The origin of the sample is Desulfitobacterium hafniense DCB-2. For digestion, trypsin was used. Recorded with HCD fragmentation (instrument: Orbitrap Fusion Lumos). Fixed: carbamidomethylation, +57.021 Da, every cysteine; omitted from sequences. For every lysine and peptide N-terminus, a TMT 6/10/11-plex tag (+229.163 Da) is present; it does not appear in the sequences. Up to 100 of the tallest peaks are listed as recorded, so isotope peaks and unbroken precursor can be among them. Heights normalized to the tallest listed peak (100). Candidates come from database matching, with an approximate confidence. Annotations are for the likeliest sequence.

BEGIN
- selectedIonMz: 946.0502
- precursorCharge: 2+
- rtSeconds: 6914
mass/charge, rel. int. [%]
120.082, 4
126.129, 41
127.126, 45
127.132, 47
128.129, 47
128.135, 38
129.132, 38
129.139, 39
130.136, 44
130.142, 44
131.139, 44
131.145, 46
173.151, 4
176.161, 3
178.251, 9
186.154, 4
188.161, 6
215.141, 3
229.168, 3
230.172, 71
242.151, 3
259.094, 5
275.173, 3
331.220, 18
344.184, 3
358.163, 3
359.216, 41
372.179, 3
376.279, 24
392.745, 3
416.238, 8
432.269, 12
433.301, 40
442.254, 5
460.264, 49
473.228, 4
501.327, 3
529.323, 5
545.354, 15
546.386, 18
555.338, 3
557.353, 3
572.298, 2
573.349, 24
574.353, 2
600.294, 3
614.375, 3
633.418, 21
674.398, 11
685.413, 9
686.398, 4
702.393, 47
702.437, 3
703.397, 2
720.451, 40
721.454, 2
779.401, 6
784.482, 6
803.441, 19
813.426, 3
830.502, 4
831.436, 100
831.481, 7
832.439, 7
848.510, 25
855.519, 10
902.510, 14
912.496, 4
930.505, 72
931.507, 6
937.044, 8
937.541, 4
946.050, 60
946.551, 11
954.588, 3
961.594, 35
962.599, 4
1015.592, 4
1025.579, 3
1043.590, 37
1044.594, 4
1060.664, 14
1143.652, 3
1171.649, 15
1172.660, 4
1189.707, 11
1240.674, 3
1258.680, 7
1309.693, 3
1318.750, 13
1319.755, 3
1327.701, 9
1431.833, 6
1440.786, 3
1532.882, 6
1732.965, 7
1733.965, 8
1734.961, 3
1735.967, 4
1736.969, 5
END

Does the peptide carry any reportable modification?
No.

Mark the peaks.
376.279 = y1 +K | 433.301 = y2 +G | 546.386 = y3 +L | 633.418 = y4 +S | 720.451 = y5 +S | 848.510 = y6 +Q | 961.594 = y7 +L | 1060.664 = y8 +V | 1189.707 = y9 +E | 1318.750 = y10 +E | 1431.833 = y11 +I | 1532.882 = y12 +T | 359.216 = b1 +E | 460.264 = b2 +T | 573.349 = b3 +I | 702.393 = b4 +E | 831.436 = b5 +E | 930.505 = b6 +V | 1043.590 = b7 +L | 1171.649 = b8 +Q | 1258.680 = b9 +S | 702.437 = y5-H2O | 830.502 = y6-H2O | 831.481 = y6-NH3 | 442.254 = b2-H2O | 555.338 = b3-H2O | 813.426 = b5-H2O | 912.496 = b6-H2O | 1025.579 = b7-H2O | 1240.674 = b9-H2O | 1327.701 = b10-H2O | 1440.786 = b11-H2O | 331.220 = a1 | 432.269 = a2 | 545.354 = a3 | 674.398 = a4 | 803.441 = a5 | 902.510 = a6 | 1015.592 = a7 | 1143.652 = a8 | 937.044 = parent-H2O++ | 946.050 = parent++ | 215.141 = internal-TI | 242.151 = internal-LQ | 259.094 = internal-EE | 344.184 = internal-TIE | 358.163 = internal-EEV | 372.179 = internal-IEE | 473.228 = internal-TIEE | 230.172 = tag ion | 126.129 = reporter ion | 127.126 = reporter ion | 127.132 = reporter ion | 128.129 = reporter ion | 128.135 = reporter ion | 129.132 = reporter ion | 129.139 = reporter ion | 130.136 = reporter ion | 130.142 = reporter ion | 131.139 = reporter ion | 131.145 = reporter ion | 574.353 = b3 iso1 | 703.397 = b4 iso1 | 721.454 = y5 iso1 | 832.439 = b5 iso1 | 931.507 = b6 iso1 | 937.541 = parent-H2O++ iso1 | 946.551 = parent++ iso1 | 962.599 = y7 iso1 | 1044.594 = b7 iso1 | 1172.660 = b8 iso1 | 1319.755 = y10 iso1

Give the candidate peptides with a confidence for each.
ETIEEVLQSSLGK (confidence 99%)

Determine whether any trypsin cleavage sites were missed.
Zero missed sites.

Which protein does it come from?
DNA-directed DNA polymerase (Dhaf_0050, B8FY14), residues 495 to 507.

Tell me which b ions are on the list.
b1, b2, b3, b4, b5, b6, b7, b8 and b9.